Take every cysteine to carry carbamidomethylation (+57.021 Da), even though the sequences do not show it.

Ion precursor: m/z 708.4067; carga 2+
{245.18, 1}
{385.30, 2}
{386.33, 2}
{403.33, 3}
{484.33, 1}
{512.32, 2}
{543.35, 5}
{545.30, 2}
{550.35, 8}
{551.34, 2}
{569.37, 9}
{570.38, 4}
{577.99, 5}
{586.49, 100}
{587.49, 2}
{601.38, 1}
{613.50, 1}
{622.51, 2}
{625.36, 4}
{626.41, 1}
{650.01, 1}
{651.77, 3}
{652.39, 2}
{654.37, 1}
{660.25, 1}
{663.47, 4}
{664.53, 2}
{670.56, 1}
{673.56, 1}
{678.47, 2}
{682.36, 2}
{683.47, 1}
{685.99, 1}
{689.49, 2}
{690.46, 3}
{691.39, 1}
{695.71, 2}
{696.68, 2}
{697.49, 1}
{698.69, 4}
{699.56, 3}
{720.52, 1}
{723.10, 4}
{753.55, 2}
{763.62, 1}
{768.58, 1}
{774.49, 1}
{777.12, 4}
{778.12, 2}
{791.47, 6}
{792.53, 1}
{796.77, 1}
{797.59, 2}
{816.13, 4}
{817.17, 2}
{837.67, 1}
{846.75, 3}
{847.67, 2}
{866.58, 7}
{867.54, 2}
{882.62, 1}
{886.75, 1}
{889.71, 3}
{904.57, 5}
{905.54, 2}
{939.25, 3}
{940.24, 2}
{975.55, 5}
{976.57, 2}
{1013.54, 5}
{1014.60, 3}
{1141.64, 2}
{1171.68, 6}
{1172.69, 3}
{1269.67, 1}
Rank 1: LMPVAIQLFQQK
Match probability: 99%
Alternatives: none found
Modifications: none
Formula: C66H110N16O16S
Calculated monoisotopic mass: 1414.8006 Da
Precursor mass error: -1.3 ppm
Cleavages seen: 7 of 11
Residues the ladder does not order: L1-M2, P3-V4, Q10-K12
Explained peaks:
586.49  y10++
550.35  y4
866.58  b8
1171.68  y10
791.47  y6
1013.54  b9
975.55  y8
904.57  y7
625.36  b6
663.47  y5
1172.69  y10 isotope
1014.60  b9 isotope
403.33  y3
512.32  b5
867.54  b8 isotope
551.34  y4 isotope
905.54  y7 isotope
976.57  y8 isotope
664.53  y5 isotope
626.41  b6 isotope
792.53  y6 isotope

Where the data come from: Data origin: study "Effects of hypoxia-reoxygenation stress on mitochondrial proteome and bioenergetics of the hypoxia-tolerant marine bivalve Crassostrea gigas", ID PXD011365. Derived from Magallana gigas. Recorded for this sample: material: gill mitochondria; extract: phosphoprotein-enriched mitochondrial proteins. Proteins were proteolysed with trypsin. Fragment masses are of low resolution, good to about 0.5 m/z.